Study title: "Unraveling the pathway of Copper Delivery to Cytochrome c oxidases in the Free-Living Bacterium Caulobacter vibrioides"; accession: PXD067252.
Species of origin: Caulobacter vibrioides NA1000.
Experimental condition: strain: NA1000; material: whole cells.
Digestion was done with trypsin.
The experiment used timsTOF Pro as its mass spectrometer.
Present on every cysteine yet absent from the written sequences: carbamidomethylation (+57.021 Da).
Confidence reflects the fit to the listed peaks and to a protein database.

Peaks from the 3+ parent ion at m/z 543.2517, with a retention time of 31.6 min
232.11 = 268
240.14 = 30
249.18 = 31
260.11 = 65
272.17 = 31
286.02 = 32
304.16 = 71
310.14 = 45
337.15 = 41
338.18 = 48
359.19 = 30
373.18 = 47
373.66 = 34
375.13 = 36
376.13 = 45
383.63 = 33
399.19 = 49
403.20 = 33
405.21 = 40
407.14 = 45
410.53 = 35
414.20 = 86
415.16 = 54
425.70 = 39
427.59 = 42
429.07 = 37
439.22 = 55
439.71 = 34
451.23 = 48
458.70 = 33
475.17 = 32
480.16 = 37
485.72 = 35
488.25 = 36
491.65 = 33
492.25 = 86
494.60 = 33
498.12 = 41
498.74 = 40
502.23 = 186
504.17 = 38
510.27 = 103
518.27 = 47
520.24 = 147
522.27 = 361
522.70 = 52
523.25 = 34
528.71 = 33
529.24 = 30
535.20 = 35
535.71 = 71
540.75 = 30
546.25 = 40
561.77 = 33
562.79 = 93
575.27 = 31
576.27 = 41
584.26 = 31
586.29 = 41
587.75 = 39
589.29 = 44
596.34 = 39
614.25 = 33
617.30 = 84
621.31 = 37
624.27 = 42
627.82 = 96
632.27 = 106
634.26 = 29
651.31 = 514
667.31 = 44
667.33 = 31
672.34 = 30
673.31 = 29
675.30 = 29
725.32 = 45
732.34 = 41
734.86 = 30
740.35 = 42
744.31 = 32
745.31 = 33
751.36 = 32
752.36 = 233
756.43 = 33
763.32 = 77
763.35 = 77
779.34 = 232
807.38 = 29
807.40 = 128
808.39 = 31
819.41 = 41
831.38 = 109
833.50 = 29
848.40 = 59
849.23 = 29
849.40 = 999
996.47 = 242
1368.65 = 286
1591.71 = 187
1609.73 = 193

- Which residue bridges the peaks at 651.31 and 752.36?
  The step is 101.05; threonine (T) has residue mass 101.05 and matches it.

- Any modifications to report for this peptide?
  Negative.

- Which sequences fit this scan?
  CVDEKFPTEAFER [0.99]

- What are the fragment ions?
  a2 232.11, y2 304.16, b3 375.13, int. PTEA 399.19, int. EKF 405.21, y3 451.23, y8 2+ 498.74, b4 504.17, int. DEKF 520.24, y4 522.27, y9 2+ 562.79, b5-H2O 614.25, b5 632.27, y5 651.31, int. PTEAFE 675.30, y6 752.36, b6 779.34, y7-H2O 831.38, y7 849.40, y8 996.47, y11 1368.65

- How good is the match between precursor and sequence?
  The error is -0.9 ppm, given a calculated m/z of 543.2522.